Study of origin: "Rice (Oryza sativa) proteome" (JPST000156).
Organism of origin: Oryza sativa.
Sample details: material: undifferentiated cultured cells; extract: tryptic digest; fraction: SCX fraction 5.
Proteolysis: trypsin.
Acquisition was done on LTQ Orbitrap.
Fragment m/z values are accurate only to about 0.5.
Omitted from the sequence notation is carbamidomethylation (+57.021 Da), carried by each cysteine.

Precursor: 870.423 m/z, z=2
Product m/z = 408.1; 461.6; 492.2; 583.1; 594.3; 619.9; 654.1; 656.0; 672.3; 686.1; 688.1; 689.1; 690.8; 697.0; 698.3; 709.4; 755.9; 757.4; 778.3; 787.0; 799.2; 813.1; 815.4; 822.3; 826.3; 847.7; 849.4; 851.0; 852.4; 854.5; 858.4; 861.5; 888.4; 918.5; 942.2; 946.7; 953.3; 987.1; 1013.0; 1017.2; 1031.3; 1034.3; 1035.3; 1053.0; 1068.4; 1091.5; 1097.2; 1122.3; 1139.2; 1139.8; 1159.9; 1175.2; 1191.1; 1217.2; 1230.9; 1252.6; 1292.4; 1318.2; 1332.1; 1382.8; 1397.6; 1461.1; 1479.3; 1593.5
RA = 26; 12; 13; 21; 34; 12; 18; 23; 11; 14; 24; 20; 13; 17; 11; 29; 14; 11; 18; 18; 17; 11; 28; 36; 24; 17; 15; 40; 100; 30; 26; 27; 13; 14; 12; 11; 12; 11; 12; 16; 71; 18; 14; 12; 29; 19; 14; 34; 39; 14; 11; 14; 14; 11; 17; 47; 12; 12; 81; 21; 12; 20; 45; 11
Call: SAEEALADMIDWFNK - 0.99
Mods: none
Calculated mass: 1738.7872 Da
Cleavages seen: 10 of 14
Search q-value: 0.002
Precursor neutral mass: 1738.831 Da
Peak labels: 408.1 y3+, 594.3 y4+, 709.4 y5+, 822.3 y6+, 953.3 y7+, 1068.4 y8+, 1139.2 y9+, 1252.6 y10+, 672.3 b7+, 1031.3 b10+, 1479.3 b13+, 1593.5 b14+, 583.1 b6-H2O+, 861.5 prec-H2O++